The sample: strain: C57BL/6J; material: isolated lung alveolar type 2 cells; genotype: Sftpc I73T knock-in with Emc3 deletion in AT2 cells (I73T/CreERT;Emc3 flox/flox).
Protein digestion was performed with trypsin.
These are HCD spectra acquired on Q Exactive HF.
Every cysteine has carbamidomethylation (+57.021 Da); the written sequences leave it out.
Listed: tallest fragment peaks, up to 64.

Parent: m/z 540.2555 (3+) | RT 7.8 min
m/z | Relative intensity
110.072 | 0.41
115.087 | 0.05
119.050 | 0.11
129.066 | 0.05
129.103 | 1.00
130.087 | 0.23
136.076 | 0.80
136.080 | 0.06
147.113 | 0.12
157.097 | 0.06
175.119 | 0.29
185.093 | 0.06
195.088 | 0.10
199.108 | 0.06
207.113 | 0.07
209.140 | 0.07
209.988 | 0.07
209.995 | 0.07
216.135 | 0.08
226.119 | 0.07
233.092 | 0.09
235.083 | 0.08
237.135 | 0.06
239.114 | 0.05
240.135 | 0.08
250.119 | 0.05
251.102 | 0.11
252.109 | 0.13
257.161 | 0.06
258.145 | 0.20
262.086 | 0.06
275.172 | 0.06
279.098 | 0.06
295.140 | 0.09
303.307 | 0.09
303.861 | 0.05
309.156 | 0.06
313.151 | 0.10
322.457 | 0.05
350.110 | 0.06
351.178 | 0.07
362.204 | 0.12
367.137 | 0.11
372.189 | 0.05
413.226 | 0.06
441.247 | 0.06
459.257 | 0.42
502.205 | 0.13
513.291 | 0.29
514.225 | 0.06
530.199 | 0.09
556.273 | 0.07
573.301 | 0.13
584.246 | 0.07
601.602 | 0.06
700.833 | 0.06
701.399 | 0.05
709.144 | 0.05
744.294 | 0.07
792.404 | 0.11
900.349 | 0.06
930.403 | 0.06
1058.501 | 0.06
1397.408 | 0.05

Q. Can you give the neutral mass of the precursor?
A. 1617.745 Da, the result of (m/z minus 1.00728) times 3.

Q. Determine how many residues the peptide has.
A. It has 14 residues.

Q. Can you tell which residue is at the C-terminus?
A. That is lysine (K).

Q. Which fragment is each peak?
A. [(129.103, "y(1)-H2O"), (136.076, "imm. Y"), (459.257, "y(4)"), (110.072, "imm. H"), (130.087, "y(1)-NH3"), (258.145, "y(2)-NH3"), (502.205, "a(4)"), (573.301, "y(5)"), (147.113, "y(1)"), (362.204, "y(3)"), (367.137, "internal DNH"), (251.102, "a(2)"), (313.151, "internal PSQ"), (295.140, "internal PSQ-H2O"), (530.199, "b(4)"), (556.273, "y(5)-NH3"), (744.294, "b(6)"), (351.178, "internal NHV"), (275.172, "y(2)"), (257.161, "y(2)-H2O"), (441.247, "y(4)-H2O"), (279.098, "b(2)"), (900.349, "b(8)-H2O"), (701.399, "y(6)")]

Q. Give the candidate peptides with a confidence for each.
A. YDNHVDSSKNPSQK - high, 99%